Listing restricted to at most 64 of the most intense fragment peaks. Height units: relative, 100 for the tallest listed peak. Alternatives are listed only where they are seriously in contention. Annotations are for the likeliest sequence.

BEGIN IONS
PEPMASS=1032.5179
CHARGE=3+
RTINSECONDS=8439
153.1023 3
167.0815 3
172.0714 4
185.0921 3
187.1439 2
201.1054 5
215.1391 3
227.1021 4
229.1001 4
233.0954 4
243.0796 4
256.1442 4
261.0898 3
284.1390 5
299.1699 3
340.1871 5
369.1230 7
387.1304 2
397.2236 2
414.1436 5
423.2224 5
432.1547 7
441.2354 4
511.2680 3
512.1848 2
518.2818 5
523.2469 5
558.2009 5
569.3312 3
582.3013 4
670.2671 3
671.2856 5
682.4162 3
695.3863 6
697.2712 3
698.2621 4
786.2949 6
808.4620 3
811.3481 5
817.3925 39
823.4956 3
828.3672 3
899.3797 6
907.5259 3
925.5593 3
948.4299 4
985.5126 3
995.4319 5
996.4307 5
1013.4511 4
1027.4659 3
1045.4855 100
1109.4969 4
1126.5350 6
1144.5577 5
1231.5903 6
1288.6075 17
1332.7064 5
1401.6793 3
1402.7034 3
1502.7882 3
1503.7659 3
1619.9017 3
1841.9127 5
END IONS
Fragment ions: int PS-H2O (167.0815) | int GN (172.0714) | int PS (185.0921) | int LT-CO (187.1439) | int PM-CO (201.1054) | int LT (215.1391) | int PE (227.1021) | int PM (229.1001) | a2 (233.0954) | b2-H2O (243.0796) | int PW-CO (256.1442) | b2 (261.0898) | int PW (284.1390) | int LNA (299.1699) | int PEL (340.1871) | int PWL (397.2236) | b4-H2O (414.1436) | b4 (432.1547) | int PELT (441.2354) | int NPWL (511.2680) | b5-NH3 (512.1848) | y4 (518.2818) | y9++ (523.2469) | int PSDEE (558.2009) | int PWLNA (582.3013) | int PSDEEI (671.2856) | int PWLNAI (695.3863) | b6-H2O (697.2712) | b6-NH3 (698.2621) | b7-NH3 (811.3481) | y7 (817.3925) | b7 (828.3672) | y8 (948.4299) | y18++ (985.5126) | b9-H2O (995.4319) | b9-NH3 (996.4307) | b9 (1013.4511) | y9-H2O (1027.4659) | y9 (1045.4855) | b10-NH3 (1109.4969) | b10 (1126.5350) | y10 (1144.5577) | y11 (1231.5903) | y12 (1288.6075) | y24++ (1332.7064) | y13 (1401.6793) | y17 (1841.9127)
Best hit: EMGNPWLNAIKPELTIGSVPMPSDEEIK (prob. 99%)
PTMs: none
Theoretical neutral mass: 3094.5355 Da
Precursor mass error: -1.2 ppm
Intensity explained: 85%
Cleavages seen: 14 of 27
Protein match: Uncharacterized lipoprotein aq_1262 (aq_1262, O67301)
Residues: 98-125
Protein's organism: Aquifex aeolicus
Observed mass: 3094.532 Da

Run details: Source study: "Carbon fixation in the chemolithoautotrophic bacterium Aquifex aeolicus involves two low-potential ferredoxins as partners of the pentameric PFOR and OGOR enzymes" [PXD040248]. Species of origin: Aquifex aeolicus. Sample conditions: strain: VF5; material: cells; medium: SME mineral medium with thiosulfate under H2/CO2; time: late exponential phase; extract: total protein extract (5% SDS), S-Trap digestion. Peptides were generated by digestion with trypsin. Acquisition details: instrument Q Exactive, fragmentation HCD.